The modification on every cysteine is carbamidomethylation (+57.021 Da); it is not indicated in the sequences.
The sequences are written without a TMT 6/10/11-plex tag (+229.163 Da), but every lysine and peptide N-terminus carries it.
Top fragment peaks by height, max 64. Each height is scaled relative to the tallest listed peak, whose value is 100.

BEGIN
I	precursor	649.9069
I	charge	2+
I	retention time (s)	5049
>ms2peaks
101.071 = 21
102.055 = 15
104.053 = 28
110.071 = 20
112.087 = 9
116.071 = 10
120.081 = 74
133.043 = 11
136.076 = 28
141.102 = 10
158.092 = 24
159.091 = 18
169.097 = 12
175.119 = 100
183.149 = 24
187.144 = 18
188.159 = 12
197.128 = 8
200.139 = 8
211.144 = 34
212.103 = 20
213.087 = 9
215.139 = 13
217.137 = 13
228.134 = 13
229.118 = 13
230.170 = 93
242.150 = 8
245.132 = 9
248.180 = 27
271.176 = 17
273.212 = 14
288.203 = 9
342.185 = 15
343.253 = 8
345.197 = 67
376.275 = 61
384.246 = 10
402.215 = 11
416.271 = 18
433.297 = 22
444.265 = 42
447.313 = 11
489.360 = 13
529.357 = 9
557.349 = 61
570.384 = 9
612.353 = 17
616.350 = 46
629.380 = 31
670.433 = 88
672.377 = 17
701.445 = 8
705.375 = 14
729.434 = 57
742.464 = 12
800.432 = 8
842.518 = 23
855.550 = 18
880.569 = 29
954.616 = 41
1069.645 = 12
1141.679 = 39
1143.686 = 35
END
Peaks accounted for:
mz,ion
175.119,y1+
288.203,y2+
629.380,y5+
742.464,y6+
855.550,y7+
954.616,y8+
345.197,b1+
444.265,b2+
557.349,b3+
670.433,b4+
880.569,b6+
158.092,y1-NH3+
271.176,y2-NH3+
402.215,y3-NH3+
612.353,y5-NH3+
416.271,a2+
529.357,a3+
342.185,int PLM
104.053,M immonium
112.087,R-NH3 immonium
230.170,whole tag
Peptide call: DVLLPLMLR
Estimated confidence: 99%
Lower-ranked matches: none found
Theoretical neutral mass: 1297.7995 Da
Mass error: -0.2 ppm
Matched intensity: 46%
Order not shown by the fragments: P5-L6

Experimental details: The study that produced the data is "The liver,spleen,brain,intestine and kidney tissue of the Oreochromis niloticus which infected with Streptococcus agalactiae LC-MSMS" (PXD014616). Sample from Oreochromis niloticus niloticus. Experimental condition: fraction: 10. enzyme=trypsin. Fragmentation: HCD; instrument: Q Exactive.